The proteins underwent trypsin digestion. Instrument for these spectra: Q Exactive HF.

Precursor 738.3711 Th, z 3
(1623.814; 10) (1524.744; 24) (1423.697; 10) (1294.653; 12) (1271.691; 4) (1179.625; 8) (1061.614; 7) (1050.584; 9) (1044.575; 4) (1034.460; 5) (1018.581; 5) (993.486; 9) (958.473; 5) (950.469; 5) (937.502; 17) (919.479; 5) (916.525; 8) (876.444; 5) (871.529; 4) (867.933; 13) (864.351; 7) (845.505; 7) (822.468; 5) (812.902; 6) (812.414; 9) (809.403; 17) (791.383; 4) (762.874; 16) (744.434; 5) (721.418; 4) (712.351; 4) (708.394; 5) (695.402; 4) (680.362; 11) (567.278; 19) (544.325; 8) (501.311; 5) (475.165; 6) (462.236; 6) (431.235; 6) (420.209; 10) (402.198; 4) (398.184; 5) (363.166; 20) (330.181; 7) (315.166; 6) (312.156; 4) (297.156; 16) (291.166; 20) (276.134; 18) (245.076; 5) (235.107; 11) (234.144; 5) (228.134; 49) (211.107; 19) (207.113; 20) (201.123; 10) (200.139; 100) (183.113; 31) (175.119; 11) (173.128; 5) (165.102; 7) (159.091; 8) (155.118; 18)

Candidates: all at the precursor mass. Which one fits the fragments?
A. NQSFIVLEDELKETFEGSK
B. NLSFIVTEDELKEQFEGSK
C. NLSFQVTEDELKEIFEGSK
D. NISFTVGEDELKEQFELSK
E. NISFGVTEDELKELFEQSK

C

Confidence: high
What each peak is: int(LS-CO) = 173.13, int(LS-H2O) = 183.11, a2 = 200.14, int(LS) = 201.12, int(SF-CO) = 207.11, b2-NH3 = 211.11, b2 = 228.13, y2 = 234.14, int(SF) = 235.11, int(ED) = 245.08, int(FQ) = 276.13, y3 = 291.17, b3-H2O = 297.16, b3 = 315.17, int(SFQ) = 363.17, y4-H2O = 402.20, y4 = 420.21, b4 = 462.24, int(TEDE) = 475.17, y5 = 567.28, y6 = 680.36, y12²⁺ = 712.35, y13²⁺ = 762.87, y7 = 809.40, y14²⁺ = 812.41, y15-NH3²⁺ = 867.93, y15²⁺ = 876.44, y8 = 937.50, y17²⁺ = 993.49, y9 = 1050.58, y10 = 1179.63, y11 = 1294.65, y12 = 1423.70, y13 = 1524.74, y14 = 1623.81